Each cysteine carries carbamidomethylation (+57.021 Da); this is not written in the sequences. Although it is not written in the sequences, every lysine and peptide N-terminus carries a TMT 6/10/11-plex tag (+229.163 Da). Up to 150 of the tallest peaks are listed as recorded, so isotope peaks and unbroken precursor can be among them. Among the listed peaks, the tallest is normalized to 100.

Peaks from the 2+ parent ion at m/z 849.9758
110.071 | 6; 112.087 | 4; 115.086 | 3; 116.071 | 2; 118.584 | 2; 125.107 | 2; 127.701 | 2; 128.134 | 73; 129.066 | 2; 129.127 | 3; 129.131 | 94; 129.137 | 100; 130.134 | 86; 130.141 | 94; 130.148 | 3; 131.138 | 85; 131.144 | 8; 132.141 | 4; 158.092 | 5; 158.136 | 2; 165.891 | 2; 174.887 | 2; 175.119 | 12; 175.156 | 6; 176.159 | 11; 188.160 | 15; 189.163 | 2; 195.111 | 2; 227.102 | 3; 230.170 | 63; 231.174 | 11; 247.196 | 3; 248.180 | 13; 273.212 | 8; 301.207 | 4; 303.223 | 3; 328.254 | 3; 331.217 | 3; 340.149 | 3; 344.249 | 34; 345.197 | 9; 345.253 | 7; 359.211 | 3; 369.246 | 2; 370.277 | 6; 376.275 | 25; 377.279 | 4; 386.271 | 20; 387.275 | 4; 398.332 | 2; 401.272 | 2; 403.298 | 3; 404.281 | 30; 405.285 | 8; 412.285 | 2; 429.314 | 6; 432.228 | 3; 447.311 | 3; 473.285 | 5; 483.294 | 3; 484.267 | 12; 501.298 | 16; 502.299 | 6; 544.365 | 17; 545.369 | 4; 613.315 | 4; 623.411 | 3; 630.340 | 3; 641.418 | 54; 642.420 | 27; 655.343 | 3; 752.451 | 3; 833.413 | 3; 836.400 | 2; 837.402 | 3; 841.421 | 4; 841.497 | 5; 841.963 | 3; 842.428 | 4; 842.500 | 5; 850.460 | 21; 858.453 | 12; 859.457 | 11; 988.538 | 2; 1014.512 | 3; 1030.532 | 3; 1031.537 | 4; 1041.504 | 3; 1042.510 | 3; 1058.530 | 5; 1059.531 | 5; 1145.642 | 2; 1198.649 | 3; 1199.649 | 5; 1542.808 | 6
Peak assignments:
- y1 +K, 376.275
- y2 +A, 447.311
- y3 +P, 544.365
- y4 +P, 641.418
- y6 +AE, 841.497
- y9 +EID, 1198.649
- b1 +R, 386.271
- b2 +N[+0.9840], 501.298
- b3 +E, 630.340
- b5 +ID, 858.453
- b7 +AE, 1058.530
- y4-H2O, 623.411
- y5-H2O, 752.451
- b2-NH3, 484.267
- b3-NH3, 613.315
- b5-NH3, 841.421
- b7-NH3, 1041.504
- a7, 1030.532
- imm(R-NH3), 112.087
- whole tag, 230.170
- tag reporter, 128.134
- tag reporter, 129.127
- tag reporter, 129.131
- tag reporter, 129.137
- tag reporter, 130.134
- tag reporter, 130.141
- tag reporter, 130.148
- tag reporter, 131.138
- tag reporter, 131.144
- tag reporter 13C, 132.141
- whole tag 13C, 231.174
- y1 13C, 377.279
- b1 13C, 387.275
- b2 13C, 502.299
- y3 13C, 545.369
- y4 13C, 642.420
- b5-NH3 13C, 842.428
- y6 13C, 842.500
- b5 13C, 859.457
- a7 13C, 1031.537
- b7-NH3 13C, 1042.510
- b7 13C, 1059.531
Suggested sequence: RN[+0.9840]EIDAEPPAK
Confidence: 99%
Modified residues: deamidation on N2; Formula: C68[13C]8H125N17[15N]2O24; Monoisotopic mass: 1697.9354 Da; Error: +1.0 ppm; Intensity explained: 75%; Backbone bonds with an ion: 8 of 10; Protein match: Ribosome biogenesis protein BRX1 homolog (BRIX1, Q8TDN6); Protein positions: 21-31; Protein's organism: Homo sapiens; Measured neutral mass: 1697.937 Da

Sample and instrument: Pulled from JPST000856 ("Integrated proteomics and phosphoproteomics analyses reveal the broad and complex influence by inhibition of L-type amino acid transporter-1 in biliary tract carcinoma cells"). organism=Homo sapiens. Enzyme: trypsin. Source instrument: Q Exactive.